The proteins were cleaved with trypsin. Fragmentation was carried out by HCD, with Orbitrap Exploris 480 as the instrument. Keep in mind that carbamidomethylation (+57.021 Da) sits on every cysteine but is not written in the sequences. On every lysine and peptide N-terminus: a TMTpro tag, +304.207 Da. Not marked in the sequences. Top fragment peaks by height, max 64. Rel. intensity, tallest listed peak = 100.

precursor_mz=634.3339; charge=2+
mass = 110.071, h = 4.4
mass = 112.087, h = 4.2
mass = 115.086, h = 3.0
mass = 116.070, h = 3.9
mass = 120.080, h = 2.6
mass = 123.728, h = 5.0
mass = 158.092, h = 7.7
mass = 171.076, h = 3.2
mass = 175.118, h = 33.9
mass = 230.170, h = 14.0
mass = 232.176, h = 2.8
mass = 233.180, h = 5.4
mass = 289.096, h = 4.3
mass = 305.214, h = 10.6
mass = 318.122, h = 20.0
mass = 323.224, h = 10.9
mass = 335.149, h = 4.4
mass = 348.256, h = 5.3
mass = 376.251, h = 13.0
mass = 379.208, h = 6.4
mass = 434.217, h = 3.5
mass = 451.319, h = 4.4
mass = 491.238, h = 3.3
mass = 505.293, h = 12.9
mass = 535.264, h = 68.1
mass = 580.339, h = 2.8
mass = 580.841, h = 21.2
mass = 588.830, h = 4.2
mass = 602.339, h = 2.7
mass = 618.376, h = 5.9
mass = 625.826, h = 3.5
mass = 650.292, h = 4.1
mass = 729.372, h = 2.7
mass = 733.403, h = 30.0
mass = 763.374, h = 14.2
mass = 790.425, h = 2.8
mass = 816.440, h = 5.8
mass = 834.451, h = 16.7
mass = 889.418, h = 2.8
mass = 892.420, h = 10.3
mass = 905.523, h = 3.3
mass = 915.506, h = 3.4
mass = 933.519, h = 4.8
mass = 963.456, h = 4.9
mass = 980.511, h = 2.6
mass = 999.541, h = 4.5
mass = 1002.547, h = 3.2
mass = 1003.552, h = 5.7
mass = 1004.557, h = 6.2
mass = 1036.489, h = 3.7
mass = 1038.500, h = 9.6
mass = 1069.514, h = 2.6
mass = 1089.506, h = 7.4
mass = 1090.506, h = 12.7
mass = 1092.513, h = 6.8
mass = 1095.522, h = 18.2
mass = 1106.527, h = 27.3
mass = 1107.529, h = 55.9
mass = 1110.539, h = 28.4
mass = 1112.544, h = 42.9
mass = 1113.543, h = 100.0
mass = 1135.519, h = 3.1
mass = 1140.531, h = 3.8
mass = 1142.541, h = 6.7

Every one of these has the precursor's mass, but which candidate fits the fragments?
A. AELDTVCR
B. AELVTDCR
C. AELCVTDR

A. Match counts for b and y ions: 13 for A, 9 for B and 7 for C.

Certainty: secure
Peak labels: 535.264 = y4; 175.118 = y1; 733.403 = b4; 318.122 = y2-17; 834.451 = b5; 763.374 = y6; 376.251 = b1; 505.293 = b2; 305.214 = cleaved tag; 892.420 = y7; 158.092 = y1-17; 618.376 = b3; 816.440 = b5-18; 348.256 = a1; 933.519 = b6; 335.149 = y2; 112.087 = imm R-17; 650.292 = y5; 625.826 = prec-17^2; 434.217 = y3; 915.506 = b6-18; 905.523 = a6